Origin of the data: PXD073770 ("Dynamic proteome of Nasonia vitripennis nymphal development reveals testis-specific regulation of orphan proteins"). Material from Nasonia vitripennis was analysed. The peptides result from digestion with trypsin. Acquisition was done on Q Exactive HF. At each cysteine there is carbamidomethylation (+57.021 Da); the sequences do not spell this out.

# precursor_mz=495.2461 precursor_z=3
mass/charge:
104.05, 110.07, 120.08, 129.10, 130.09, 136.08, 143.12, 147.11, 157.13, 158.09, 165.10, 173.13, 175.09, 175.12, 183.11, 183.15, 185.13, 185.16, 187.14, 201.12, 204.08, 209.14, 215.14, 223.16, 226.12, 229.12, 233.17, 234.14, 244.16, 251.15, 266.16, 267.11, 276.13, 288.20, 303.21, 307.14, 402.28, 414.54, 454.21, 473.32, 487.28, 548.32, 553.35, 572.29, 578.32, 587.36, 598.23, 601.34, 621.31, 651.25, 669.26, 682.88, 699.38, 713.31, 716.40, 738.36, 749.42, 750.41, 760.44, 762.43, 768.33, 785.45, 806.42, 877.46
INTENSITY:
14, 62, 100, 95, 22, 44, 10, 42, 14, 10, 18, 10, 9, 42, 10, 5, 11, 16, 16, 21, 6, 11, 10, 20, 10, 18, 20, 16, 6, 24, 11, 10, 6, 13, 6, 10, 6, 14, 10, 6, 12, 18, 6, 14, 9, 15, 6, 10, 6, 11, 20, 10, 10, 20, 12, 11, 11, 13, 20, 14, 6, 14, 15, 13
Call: [Acetyl]-MDHATAVENAVKR
ID confidence: 0.90
Alternatives: none
Modifications: acetylation on the N-terminus | Monoisotopic mass: 1482.7249 Da | Error: -5.7 ppm | Intensity explained: 20% | Bonds covered: 8 of 12 | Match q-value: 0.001 | Order not shown by the fragments: M1-T5
Interpreted peaks:
104.05 immonium M
110.07 immonium H
158.09 y1-NH3
175.12 y1
303.21 y2
402.28 y3
473.32 y4
587.36 y5
598.23 b5
651.25 b6-H2O
669.26 b6
699.38 y6-NH3
716.40 y6
768.33 b7